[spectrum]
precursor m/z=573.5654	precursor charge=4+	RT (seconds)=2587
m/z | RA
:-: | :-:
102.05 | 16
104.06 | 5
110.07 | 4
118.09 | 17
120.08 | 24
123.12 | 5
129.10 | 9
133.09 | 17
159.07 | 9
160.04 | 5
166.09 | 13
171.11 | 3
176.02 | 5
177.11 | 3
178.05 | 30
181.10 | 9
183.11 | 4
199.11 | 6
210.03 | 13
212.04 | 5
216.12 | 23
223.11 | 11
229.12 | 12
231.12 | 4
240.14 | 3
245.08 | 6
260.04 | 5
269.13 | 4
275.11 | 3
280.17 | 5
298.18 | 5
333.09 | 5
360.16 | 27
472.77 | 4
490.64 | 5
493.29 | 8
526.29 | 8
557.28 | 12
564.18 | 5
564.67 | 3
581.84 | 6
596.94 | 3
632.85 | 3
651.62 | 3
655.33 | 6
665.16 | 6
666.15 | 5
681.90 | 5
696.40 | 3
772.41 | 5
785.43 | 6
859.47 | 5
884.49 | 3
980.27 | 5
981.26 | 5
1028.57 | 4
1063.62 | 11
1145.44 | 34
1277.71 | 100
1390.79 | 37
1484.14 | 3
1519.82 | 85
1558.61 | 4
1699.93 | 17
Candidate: AGKHVPRAVFVDLEPTVIDEV
ID confidence: good, 90%
Mods: none
Chemical formula: C104H167N27O31
Precursor error: +0.2 ppm
Share of listed intensity explained: 53%
Cleavages seen: 8 of 20
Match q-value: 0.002
Observed mass: 2290.232 Da
What each peak is: 118.09 is y1 +V, 772.41 is y7, 493.29 is b5, 1063.62 is b10, 581.84 is b11^2 +V, 1277.71 is b12 +D, 1390.79 is b13 +L, 1519.82 is b14 +E, 859.47 is b16^2 +PT, 229.12 is y2-H2O, 240.14 is b3-NH3, 1699.93 is b16-H2O, 171.11 is AV internal, 181.10 is PT-H2O internal, 199.11 is PT internal, 245.08 is DE internal, 280.17 is PTV-H2O internal, 298.18 is PTV internal, 526.29 is PTVID internal, 655.33 is PTVIDE internal, 110.07 is H immonium, 120.08 is F immonium

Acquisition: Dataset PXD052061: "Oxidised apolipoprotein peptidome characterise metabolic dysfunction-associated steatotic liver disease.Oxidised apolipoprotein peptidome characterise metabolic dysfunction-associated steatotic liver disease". The origin of the sample is Homo sapiens. The sample: material: serum. No protease was used to prepare these peptides. Instrument | Q Exactive.